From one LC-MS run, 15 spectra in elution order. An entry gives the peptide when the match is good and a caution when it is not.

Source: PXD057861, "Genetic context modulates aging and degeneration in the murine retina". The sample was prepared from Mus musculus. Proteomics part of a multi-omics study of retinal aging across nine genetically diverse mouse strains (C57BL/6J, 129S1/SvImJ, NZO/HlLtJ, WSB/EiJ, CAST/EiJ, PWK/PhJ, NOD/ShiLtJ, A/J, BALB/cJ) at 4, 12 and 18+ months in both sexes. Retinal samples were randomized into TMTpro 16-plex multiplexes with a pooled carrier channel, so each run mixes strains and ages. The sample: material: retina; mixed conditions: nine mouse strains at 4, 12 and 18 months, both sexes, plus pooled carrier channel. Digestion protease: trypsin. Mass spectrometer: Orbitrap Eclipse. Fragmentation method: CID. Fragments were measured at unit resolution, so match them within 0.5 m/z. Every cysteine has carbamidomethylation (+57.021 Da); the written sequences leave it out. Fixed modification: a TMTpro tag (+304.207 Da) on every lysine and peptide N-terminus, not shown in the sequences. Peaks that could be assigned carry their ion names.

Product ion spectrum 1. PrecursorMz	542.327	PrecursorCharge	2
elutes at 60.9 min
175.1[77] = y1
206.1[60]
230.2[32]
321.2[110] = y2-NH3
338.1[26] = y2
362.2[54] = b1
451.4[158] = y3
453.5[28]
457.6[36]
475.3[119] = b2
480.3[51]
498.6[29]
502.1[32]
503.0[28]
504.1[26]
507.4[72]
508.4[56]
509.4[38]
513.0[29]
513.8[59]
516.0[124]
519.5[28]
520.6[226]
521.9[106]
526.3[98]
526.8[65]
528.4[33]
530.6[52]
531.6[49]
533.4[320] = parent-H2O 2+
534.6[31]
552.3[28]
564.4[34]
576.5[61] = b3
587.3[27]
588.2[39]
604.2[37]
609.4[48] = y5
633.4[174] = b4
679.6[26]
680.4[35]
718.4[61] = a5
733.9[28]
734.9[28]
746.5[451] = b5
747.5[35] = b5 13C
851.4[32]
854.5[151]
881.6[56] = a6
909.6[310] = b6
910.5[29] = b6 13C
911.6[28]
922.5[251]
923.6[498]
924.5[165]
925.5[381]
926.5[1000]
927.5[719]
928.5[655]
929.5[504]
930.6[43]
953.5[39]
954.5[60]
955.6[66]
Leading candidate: GITGLYR (prob. 0.40) / GLTGLYR (prob. 0.40) / GASLIYR (prob. 0.20)
Measured neutral mass: 1082.639 Da

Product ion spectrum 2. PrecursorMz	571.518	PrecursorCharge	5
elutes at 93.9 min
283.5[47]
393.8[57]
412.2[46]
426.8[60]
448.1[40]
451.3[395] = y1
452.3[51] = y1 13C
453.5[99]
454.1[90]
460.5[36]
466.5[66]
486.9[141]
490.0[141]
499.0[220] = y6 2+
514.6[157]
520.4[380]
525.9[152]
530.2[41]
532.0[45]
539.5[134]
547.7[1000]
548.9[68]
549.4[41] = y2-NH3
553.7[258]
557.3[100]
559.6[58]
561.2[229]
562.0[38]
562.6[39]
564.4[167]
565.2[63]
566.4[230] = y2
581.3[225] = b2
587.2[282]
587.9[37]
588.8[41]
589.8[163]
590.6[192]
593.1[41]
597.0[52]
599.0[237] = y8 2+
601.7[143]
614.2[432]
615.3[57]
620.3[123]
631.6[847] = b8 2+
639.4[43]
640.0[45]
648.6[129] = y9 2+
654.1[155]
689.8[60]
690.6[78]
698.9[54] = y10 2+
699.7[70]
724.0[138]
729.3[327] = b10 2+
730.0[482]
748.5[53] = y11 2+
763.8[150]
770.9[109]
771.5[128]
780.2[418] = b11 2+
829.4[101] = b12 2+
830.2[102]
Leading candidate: IYFHGEPIPVTVTVTNNTDK (prob. 0.99)
Mods: only the fixed ones
Monoisotopic mass: 2852.5569 Da
Backbone bonds with an ion: 9 of 19
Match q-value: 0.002
Taxon: Mus musculus
Measured neutral mass: 2852.554 Da

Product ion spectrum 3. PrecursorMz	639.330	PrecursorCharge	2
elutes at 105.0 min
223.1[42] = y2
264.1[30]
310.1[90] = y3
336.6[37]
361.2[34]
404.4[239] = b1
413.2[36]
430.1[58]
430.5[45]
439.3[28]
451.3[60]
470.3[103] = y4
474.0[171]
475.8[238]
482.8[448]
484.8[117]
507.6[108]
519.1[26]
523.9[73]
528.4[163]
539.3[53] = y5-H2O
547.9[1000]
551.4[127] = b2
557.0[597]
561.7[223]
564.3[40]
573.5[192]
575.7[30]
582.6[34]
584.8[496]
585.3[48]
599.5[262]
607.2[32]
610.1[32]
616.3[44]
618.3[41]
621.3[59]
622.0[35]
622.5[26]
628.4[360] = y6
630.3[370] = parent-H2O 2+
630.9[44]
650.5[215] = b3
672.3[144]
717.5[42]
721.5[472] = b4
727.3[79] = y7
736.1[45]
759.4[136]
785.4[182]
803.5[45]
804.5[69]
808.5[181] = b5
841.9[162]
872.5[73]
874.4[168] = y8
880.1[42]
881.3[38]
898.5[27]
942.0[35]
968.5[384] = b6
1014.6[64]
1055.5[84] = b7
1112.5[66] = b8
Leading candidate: VFVASCSGF (prob. 0.99)
Mods: only the fixed ones
Monoisotopic mass: 1276.6446 Da
Backbone bonds with an ion: 8 of 8
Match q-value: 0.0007
Taxon: Mus musculus
Measured neutral mass: 1276.645 Da

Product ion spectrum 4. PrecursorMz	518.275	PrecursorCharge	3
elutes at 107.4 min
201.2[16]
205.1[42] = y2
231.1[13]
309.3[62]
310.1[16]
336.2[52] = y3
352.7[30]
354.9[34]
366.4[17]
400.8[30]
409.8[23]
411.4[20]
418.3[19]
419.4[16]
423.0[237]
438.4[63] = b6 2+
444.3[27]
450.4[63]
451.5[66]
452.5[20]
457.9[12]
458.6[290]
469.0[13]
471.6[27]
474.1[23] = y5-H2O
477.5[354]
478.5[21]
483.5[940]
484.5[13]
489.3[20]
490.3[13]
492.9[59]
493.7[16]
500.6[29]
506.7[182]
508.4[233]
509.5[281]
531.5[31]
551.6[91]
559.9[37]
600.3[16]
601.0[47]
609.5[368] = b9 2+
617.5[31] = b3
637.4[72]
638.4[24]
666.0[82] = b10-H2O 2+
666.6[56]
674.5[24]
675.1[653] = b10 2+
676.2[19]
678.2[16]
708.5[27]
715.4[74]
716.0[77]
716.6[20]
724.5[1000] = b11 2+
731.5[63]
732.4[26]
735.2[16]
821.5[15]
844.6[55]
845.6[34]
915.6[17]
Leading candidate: LAQSNGWGVMVS (prob. 0.90)
Mods: only the fixed ones
Monoisotopic mass: 1551.8040 Da
Backbone bonds with an ion: 5 of 11
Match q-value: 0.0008
Measured neutral mass: 1551.803 Da

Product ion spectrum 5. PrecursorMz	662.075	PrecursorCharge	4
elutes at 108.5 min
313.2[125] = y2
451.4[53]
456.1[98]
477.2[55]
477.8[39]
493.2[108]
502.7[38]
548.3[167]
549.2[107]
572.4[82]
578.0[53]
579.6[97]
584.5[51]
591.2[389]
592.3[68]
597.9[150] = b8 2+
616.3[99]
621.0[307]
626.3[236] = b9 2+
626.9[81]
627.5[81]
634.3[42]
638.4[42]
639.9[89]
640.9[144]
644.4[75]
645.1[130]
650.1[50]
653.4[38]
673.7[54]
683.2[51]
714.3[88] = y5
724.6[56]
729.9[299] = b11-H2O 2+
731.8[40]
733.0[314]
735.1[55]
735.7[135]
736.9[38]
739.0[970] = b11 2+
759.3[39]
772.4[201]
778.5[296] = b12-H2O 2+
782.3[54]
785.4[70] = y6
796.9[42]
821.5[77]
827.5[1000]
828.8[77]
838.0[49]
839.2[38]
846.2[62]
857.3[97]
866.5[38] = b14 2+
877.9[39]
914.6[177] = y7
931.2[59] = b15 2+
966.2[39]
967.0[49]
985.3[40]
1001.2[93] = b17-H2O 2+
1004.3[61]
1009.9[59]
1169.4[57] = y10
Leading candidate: VQHAPPEMGPQPSAEASWQFF (prob. 0.90)
Mods: only the fixed ones
Monoisotopic mass: 2644.2705 Da
Backbone bonds with an ion: 7 of 20
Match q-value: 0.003
Taxon: Mus musculus
Measured neutral mass: 2644.271 Da

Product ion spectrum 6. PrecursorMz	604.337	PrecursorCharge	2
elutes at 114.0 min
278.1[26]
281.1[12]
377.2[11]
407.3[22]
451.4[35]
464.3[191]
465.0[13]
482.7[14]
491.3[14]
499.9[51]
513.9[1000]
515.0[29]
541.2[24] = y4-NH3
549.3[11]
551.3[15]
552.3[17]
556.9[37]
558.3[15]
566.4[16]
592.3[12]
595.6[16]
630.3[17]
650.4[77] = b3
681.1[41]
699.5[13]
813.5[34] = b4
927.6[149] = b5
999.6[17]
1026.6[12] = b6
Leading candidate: FVVYNVY (prob. 0.90)
Mods: only the fixed ones
Monoisotopic mass: 1206.6610 Da
Backbone bonds with an ion: 4 of 6
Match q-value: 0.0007
Taxon: Mus musculus
Measured neutral mass: 1206.659 Da

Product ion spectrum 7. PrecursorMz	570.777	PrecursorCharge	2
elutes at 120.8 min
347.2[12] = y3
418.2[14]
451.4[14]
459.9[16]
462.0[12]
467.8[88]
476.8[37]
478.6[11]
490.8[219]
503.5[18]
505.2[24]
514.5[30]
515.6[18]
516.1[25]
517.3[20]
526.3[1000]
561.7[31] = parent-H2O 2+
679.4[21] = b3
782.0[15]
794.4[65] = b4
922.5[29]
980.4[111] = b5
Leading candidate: GWMDWAA (prob. 0.70)
Measured neutral mass: 1139.539 Da

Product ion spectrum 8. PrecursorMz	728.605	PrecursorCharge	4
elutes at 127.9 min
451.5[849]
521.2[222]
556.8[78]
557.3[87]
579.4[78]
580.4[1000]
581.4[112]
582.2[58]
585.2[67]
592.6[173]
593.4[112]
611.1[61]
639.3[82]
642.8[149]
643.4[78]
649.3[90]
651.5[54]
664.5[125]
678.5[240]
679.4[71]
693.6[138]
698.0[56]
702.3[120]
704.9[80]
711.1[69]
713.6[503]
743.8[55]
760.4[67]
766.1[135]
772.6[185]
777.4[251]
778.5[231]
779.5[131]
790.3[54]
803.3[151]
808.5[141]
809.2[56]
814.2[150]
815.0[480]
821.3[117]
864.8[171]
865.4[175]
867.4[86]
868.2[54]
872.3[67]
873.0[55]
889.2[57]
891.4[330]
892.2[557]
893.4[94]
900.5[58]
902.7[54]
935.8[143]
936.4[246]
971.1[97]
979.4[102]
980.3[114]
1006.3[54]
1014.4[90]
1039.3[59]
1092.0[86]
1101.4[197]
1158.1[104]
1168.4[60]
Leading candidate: unassigned
Measured neutral mass: 2910.391 Da

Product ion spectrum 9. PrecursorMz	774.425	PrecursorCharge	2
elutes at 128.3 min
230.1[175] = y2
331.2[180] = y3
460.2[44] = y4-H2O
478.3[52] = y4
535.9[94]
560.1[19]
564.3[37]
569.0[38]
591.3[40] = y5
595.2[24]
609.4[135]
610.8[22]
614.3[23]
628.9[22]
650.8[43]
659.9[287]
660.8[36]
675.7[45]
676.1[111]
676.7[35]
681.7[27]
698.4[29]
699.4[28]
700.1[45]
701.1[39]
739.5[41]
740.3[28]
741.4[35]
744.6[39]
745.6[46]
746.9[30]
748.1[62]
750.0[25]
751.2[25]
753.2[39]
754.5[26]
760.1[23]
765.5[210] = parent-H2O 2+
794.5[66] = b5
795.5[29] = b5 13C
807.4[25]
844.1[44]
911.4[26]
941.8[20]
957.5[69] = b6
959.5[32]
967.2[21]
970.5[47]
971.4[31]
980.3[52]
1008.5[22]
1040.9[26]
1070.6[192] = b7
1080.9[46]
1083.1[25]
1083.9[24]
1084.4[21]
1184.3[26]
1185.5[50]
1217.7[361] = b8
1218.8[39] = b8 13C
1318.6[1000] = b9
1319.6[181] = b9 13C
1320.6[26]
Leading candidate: GVAYVYLFTPN (prob. 0.99)
Mods: only the fixed ones
Monoisotopic mass: 1546.8356 Da
Backbone bonds with an ion: 5 of 10
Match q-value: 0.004
Taxon: Mus musculus
Measured neutral mass: 1546.835 Da

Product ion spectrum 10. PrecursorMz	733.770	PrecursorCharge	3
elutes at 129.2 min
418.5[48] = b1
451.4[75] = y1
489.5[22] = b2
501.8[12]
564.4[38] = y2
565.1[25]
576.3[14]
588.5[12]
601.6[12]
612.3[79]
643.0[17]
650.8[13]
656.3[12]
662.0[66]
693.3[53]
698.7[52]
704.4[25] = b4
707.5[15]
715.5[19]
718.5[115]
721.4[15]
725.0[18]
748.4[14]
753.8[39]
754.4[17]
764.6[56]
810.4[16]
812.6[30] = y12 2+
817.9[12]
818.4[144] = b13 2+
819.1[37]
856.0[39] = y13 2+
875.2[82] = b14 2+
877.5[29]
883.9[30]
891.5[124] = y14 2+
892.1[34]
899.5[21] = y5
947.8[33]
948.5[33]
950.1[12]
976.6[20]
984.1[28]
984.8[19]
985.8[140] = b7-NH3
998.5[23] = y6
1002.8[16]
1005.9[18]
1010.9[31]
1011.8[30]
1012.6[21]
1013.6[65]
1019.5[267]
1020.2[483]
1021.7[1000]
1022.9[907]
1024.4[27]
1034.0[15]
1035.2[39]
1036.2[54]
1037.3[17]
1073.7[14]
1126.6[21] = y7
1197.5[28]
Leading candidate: LASQANIAQVLAELK, carrying a sodium ion in place of a proton (+21.982 Da) at an undetermined site (prob. 0.40)
Measured neutral mass: 2198.288 Da

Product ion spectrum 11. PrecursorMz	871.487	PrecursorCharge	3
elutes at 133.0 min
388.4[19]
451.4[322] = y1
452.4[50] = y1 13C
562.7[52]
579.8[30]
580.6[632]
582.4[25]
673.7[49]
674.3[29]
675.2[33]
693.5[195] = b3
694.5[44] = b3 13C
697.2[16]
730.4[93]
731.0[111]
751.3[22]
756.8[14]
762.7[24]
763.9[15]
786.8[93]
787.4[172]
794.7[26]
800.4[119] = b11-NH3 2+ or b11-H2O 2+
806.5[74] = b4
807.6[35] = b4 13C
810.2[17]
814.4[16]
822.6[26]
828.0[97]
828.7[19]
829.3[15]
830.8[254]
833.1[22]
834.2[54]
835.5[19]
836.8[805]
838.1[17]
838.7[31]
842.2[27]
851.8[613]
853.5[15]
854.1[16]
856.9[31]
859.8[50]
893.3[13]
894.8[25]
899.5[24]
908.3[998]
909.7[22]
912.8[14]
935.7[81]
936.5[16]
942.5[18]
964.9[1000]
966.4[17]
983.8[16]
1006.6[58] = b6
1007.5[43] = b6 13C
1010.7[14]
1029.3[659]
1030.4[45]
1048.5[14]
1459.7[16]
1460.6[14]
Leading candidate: RTMIISPERLDPFADGGK at M+1 (prob. 0.30) / TQQGSSHRNSLCVRFVK (prob. 0.20)
The fragments do not clearly separate these candidates.
Measured neutral mass: 2611.439 Da (M+1 peak)

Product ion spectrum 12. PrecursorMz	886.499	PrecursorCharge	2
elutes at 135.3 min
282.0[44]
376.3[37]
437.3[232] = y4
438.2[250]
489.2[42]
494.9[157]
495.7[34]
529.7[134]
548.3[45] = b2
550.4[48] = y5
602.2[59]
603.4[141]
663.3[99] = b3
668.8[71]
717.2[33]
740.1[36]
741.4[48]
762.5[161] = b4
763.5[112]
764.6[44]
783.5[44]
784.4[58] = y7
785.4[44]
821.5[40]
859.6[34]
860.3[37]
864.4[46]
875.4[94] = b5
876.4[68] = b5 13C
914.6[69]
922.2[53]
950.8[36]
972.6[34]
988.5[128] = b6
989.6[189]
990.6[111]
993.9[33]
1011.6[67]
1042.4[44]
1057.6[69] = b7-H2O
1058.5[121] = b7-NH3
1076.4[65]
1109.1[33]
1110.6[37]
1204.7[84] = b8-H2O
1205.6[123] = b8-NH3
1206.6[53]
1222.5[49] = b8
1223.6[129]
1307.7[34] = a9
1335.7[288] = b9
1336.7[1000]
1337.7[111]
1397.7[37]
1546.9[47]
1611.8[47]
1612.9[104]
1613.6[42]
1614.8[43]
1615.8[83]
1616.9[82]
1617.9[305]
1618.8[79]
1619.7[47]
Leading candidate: QDDVLISFLPLAH (prob. 0.99)
Mods: only the fixed ones
Monoisotopic mass: 1770.9841 Da
Backbone bonds with an ion: 7 of 12
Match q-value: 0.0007
Taxon: Mus musculus
Measured neutral mass: 1770.983 Da

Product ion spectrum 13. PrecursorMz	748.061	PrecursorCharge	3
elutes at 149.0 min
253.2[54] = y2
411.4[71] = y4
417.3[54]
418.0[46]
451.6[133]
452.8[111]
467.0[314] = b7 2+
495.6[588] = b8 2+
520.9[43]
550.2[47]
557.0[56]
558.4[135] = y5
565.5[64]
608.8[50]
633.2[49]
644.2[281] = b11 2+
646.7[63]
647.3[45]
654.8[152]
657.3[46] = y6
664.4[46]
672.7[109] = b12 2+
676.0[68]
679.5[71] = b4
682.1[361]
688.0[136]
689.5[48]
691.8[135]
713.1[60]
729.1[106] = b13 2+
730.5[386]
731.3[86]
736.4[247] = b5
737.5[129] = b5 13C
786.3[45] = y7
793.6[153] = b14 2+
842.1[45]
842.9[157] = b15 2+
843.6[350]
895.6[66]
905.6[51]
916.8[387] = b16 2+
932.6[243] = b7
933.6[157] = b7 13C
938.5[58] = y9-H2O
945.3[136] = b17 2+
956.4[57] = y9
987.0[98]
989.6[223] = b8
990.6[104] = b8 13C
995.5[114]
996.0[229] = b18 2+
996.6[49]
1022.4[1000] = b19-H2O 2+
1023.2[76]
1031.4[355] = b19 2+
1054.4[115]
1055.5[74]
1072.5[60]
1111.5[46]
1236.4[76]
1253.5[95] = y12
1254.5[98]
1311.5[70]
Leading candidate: LGFGGPVGPEAGLEVFGTAY (prob. 0.90)
Mods: only the fixed ones
Monoisotopic mass: 2241.1642 Da
Backbone bonds with an ion: 13 of 19
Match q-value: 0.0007
Taxon: Mus musculus
Measured neutral mass: 2241.161 Da

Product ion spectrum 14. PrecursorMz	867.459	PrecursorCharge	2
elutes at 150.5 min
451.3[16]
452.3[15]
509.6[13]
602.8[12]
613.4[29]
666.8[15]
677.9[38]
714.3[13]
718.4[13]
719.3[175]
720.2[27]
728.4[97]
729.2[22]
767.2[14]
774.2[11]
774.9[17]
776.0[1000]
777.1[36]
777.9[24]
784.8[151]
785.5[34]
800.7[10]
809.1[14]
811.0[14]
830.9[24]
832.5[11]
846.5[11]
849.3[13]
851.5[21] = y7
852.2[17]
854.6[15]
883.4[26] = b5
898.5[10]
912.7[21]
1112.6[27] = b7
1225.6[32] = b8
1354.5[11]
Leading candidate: FCTGLTQIETLF (prob. 0.90)
Mods: only the fixed ones
Monoisotopic mass: 1732.9030 Da
Backbone bonds with an ion: 3 of 11
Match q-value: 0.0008
Taxon: Mus musculus
Measured neutral mass: 1732.903 Da

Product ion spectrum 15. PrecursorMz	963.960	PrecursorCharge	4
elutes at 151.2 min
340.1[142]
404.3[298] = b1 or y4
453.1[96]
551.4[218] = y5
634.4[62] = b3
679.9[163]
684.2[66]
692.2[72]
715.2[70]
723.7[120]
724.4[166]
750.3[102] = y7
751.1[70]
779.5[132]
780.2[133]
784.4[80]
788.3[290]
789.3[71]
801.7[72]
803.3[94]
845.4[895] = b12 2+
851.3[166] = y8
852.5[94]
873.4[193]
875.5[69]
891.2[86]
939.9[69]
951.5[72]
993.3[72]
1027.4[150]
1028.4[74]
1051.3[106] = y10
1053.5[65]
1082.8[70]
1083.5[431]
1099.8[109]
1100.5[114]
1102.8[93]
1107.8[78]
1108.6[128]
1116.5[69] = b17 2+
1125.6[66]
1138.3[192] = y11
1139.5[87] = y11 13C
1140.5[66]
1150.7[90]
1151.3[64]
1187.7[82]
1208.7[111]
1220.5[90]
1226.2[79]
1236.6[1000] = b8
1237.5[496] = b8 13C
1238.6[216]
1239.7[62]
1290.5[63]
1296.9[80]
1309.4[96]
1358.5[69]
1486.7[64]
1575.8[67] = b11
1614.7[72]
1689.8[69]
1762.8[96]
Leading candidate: VTEDENDEPIEIPSEDDGTVLLSTVTAQFPGAC (prob. 0.90)
Mods: only the fixed ones
Monoisotopic mass: 3851.8107 Da
Backbone bonds with an ion: 10 of 32
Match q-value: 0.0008
Taxon: Mus musculus
Measured neutral mass: 3851.811 Da